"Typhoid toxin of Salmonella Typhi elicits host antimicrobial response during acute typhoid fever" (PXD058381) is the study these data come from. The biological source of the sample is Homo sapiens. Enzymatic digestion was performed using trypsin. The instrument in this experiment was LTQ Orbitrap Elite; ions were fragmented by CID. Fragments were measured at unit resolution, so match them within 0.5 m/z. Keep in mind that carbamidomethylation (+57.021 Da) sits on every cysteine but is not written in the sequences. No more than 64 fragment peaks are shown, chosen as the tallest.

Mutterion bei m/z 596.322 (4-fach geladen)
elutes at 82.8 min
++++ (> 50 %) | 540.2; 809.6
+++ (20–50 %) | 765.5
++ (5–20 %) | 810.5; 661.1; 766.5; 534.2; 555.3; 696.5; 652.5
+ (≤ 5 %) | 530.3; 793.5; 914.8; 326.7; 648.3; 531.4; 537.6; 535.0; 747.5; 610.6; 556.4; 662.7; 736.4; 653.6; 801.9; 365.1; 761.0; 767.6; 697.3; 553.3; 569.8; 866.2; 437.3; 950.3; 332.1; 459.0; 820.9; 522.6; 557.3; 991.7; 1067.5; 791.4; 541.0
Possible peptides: {"[+27.9949]-KGEVLPLPEANFPSFPLPHHK": "very low, 25%", "K[+27.9949]GEVLPLPEANFPSFPLPHHK": "very low, 5%", "something else": "medium, 70%"}
Labelled peaks, taking the likeliest candidate: 540.2 y14(3+) | 809.6 y14(2+) | 765.5 b7 | 661.1 y11(2+) | 766.5 b7 iso1 | 534.2 y14-H2O(3+) | 555.3 b5 | 696.5 y12(2+) | 530.3 y9(2+) | 914.8 y16(2+) | 326.7 b6(2+) | 747.5 b7-H2O | 556.4 b5 iso1